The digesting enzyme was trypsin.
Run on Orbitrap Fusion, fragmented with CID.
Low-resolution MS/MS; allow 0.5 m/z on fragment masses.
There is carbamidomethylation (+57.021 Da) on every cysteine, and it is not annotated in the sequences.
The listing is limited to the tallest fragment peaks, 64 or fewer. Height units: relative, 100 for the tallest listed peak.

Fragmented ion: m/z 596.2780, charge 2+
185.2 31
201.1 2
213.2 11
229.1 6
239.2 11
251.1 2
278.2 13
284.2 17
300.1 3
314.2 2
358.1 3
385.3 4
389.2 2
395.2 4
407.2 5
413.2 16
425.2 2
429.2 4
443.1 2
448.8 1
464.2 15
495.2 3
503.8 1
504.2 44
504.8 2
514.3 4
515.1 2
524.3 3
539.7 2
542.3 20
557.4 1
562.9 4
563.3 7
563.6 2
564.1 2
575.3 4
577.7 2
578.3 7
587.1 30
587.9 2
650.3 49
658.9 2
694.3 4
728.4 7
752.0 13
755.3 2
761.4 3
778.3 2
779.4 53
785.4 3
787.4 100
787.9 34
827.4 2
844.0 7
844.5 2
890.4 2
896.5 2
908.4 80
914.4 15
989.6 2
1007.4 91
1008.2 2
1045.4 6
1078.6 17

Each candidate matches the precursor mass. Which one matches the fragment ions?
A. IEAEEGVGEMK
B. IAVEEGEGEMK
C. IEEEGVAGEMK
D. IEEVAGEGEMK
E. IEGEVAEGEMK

B; IAVEEGEGEMK. b and y ion matches: 12 for A, 18 for B, 9 for C, 11 for D and 11 for E.

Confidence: very high
Peaks accounted for:
- 185.2: b2
- 278.2: y2
- 284.2: b3
- 385.3: a4
- 395.2: b4-H2O
- 407.2: y3
- 413.2: b4
- 464.2: y4
- 504.2: y9^2
- 514.3: a5
- 524.3: b5-H2O
- 539.7: y10^2
- 542.3: b5
- 575.3: y5-H2O
- 587.1: prec-H2O^2
- 650.3: y6
- 728.4: b7
- 761.4: y7-H2O
- 779.4: y7
- 785.4: b8
- 890.4: y8-H2O
- 896.5: b9-H2O
- 908.4: y8
- 914.4: b9
- 1007.4: y9
- 1045.4: b10
- 1078.6: y10